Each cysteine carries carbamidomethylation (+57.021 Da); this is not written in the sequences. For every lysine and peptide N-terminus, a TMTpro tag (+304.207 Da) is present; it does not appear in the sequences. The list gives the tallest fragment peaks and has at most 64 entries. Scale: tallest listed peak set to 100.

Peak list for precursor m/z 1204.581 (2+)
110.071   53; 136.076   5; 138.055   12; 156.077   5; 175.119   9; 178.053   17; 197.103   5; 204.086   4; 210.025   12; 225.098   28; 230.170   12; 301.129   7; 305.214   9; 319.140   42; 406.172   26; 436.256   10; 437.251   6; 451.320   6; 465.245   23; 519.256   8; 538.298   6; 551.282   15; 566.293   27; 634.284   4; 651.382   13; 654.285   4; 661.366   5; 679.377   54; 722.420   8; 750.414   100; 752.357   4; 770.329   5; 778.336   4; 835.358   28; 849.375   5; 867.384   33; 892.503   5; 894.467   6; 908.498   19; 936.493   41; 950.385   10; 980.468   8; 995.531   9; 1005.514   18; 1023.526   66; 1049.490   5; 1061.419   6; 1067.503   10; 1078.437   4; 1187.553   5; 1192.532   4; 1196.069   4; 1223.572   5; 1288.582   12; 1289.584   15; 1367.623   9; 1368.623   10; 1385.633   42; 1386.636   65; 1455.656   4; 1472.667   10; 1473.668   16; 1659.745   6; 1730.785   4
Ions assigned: [(750.41, "b4"), (1023.53, "b6"), (1386.64, "y13 iso1"), (679.38, "b3"), (110.07, "immonium H"), (1385.63, "y13"), (319.14, "y2"), (936.49, "b5"), (835.36, "y8"), (225.10, "internal-SH"), (566.29, "b2"), (406.17, "y3"), (465.25, "b1"), (908.50, "a5"), (1005.51, "b6-H2O"), (1473.67, "y14 iso1"), (551.28, "internal-PPLQD"), (1289.58, "y12 iso1"), (651.38, "a3"), (1288.58, "y12"), (950.39, "y9"), (1368.62, "y13-H2O iso1"), (436.26, "internal-PPLQ"), (1472.67, "y14"), (995.53, "a6"), (305.21, "whole tag"), (1367.62, "y13-H2O"), (722.42, "a4"), (519.26, "y4"), (301.13, "y2-H2O"), (538.30, "a2"), (437.25, "a1"), (1061.42, "y10-NH3"), (661.37, "b3-H2O"), (136.08, "immonium Y"), (197.10, "internal-SH-CO"), (1196.07, "p-NH3²⁺"), (778.34, "y7"), (634.28, "y5"), (1078.44, "y10")]
Assignment: CTLAWSPPLQDGGSDISHY
Conf.: 0.99
Also possible: none in contention
Modified residues: only the fixed ones | Molecular formula: C100[13C]7H159N25[15N]2O34S | Intensity explained: 82% | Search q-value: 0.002 | Protein match: Titin (Ttn, A2ASS6) | Observed mass: 2407.147 Da | Specificity: one end was not made by the enzyme

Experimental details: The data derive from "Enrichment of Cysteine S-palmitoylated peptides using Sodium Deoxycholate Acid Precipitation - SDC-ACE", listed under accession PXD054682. Species in the dataset: Acyrthosiphon pisum and Mus musculus. Sample details: material: tissue membrane protein fraction (pooled TMT mix of six tissues); tmt channels: kidney, heart, brain, liver, brown adipose tissue, white adipose tissue (2 replicates each), tissue mixture; extract: SDC-ACE enriched de-palmitoylated peptides; method: TMTpro labelling, high pH RP fractionation, Orbitrap Exploris 480, HCD; fraction: high pH fraction 04. Protease: trypsin. Fragmentation technique: HCD.